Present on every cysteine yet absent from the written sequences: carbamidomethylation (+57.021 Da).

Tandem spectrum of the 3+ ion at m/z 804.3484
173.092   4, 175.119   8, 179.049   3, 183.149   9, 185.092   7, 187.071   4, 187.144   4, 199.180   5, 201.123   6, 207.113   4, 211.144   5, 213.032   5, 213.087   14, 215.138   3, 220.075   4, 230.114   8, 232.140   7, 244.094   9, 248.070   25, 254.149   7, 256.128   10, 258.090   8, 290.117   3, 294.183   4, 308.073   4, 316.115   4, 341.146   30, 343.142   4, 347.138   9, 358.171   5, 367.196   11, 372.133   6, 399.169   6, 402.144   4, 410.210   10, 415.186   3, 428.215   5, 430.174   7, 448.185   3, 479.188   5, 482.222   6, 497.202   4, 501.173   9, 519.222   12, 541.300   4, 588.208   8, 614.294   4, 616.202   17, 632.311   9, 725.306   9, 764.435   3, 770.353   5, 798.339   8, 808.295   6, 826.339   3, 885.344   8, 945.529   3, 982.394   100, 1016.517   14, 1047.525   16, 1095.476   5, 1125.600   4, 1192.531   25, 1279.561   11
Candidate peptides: {"SCVTAIPDQCSPLPCNEDGYK": "confident, 99%"}
Modified residues: only the fixed ones
Mass error: -0.2 ppm
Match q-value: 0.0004
Precursor neutral mass: 2410.023 Da
Order taken from the database: S1-C2, P7-C10, N16-E17, G19-K21
Ions assigned: 173.092 is internal TA; 183.149 is internal IP-CO; 185.092 is internal SP; 201.123 is internal VT; 211.144 is internal IP; 213.087 is internal PD; 220.075 is a2+; 244.094 is internal DQ; 248.070 is b2+; 258.090 is internal PC; 341.146 is internal PDQ; 347.138 is b3+; 367.196 is y3+; 372.133 is internal PCN; 430.174 is b4-H2O+; 448.185 is b4+; 482.222 is y4+; 501.173 is internal PDQC; 519.222 is b5+; 588.208 is internal PDQCS; 614.294 is b6-H2O+; 616.202 is internal PCNED; 632.311 is b6+; 725.306 is y6+; 798.339 is precursor-H2O+++; 885.344 is y7+; 982.394 is y8+; 1095.476 is y9+; 1192.531 is y10+; 1279.561 is y11+

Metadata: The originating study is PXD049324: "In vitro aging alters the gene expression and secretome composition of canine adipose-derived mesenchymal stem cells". Organism(s): Canis lupus familiaris. Experimental condition: strain: adipose-derived mesenchymal stem cells; material: secretome (conditioned culture medium); health: healthy donor; medium: serum-free DMEM low glucose, 48 h; extract: TCA/deoxycholate protein precipitation, trypsin digest. Proteins were proteolysed with trypsin. MS/MS acquired on Q Exactive Plus.